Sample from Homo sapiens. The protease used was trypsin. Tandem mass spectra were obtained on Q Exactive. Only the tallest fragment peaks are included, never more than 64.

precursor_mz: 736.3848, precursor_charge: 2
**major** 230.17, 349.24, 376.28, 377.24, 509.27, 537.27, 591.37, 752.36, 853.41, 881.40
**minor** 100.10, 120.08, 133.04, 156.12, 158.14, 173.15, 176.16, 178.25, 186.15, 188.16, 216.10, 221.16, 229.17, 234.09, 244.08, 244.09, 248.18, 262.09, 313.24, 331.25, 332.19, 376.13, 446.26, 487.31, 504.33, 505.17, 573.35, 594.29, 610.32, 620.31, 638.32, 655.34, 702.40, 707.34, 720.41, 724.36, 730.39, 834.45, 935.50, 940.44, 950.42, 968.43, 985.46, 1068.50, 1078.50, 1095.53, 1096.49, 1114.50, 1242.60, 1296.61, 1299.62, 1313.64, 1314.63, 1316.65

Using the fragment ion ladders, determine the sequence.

Given a precursor m/z of 736.3848 and a charge of 2+, the neutral mass equals 1470.755 Da.

Reading the y ions from the C-terminus, with water plus a proton (19.018) as the start:
y1 376.28: +357.26 = K(+229.16)
y2 504.33: +128.05 = Q
y3 591.37: +87.04 = S
y4 720.41: +129.04 = E
y5 834.45: +114.04 = N
y6 935.50: +101.05 = T
y7 1095.53: +160.03 = C(+57.02)
MH+ exceeds the last y ion by 376.23, corresponding to F with the terminal +229.16

The b ladder begins at 1.007 (a proton) and is read from the N-terminus:
b1 377.24: +376.23 = F with the terminal +229.16
b2 537.27: +160.03 = C(+57.02)
b3 638.32: +101.05 = T
b4 752.36: +114.04 = N
b5 881.40: +129.04 = E
b6 968.43: +87.03 = S
b7 1096.49: +128.06 = Q
Mass difference, last b ion to MH+ minus H2O: 357.26 = K(+229.16)

The peptide comes out as (tmt)-FC(cam)TNESQK(tmt), calculated mass 1470.754 Da.

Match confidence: 0.99
Fragment assignments: {"y1": 376.28, "y2": 504.33, "y3": 591.37, "y4": 720.41, "y5": 834.45, "y6": 935.50, "y7": 1095.53, "b1": 377.24, "b2": 537.27, "b3": 638.32, "b4": 752.36, "b5": 881.40, "b6": 968.43, "b7": 1096.49, "y2-NH3": 487.31, "y3-H2O": 573.35, "y4-H2O": 702.40, "b3-H2O": 620.31, "b6-H2O": 950.42, "a1": 349.24, "a2": 509.27, "a3": 610.32, "a4": 724.36, "a5": 853.41, "a6": 940.44, "a7": 1068.50, "internal TN": 216.10, "internal C(cam)T-CO": 234.09, "internal C(cam)T-H2O": 244.08, "internal NE": 244.09, "internal C(cam)T": 262.09, "internal C(cam)TN": 376.13, "internal C(cam)TNE": 505.17, "F immonium": 120.08, "C(cam) immonium": 133.04, "cleaved tag": 230.17}